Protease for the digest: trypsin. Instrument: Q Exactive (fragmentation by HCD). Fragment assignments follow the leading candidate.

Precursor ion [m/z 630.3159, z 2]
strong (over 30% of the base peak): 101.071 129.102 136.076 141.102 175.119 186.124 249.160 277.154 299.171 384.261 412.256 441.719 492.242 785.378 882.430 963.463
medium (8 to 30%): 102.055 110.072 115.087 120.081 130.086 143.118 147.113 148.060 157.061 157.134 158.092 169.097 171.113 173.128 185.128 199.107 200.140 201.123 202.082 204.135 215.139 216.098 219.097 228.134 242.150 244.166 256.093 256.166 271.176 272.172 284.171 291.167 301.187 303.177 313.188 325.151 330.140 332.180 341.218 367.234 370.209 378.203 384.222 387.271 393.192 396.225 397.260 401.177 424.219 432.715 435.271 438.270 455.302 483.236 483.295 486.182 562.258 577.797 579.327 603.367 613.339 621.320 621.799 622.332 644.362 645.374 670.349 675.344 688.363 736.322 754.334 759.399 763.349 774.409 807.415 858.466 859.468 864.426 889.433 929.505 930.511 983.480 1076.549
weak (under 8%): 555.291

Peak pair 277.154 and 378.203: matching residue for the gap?
Here the gap is 101.049, a match for threonine (T) with its residue mass of 101.048.

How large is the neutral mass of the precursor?
1258.617 Da, calculated as (m/z − 1.00728) × 2.

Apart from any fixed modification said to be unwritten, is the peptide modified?
Yes, the following: deamidation on N5.

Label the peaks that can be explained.
110.07 -> imm(H), 129.10 -> y1-18, 130.09 -> y1-17, 136.08 -> imm(Y), 147.11 -> y1, 249.16 -> a2, 277.15 -> b2, 284.17 -> y2, 378.20 -> b3, 393.19 -> y7(2+), 397.26 -> y3, 432.72 -> y8-18(2+), 441.72 -> y8(2+), 483.24 -> y9-18(2+), 486.18 -> internal PN[+0.9840]GTD, 492.24 -> y9(2+), 621.80 -> p-17(2+), 670.35 -> y6, 785.38 -> y7, 864.43 -> y8-18, 882.43 -> y8, 983.48 -> y9

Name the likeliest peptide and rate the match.
YLTPN[+0.9840]GTDIHK - 0.99

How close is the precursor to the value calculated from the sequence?
The computed m/z is 630.3170; the error is therefore -1.7 ppm.

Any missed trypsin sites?
There are none.

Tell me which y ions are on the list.
y1, y2, y3, y6, y7, y8 and y9.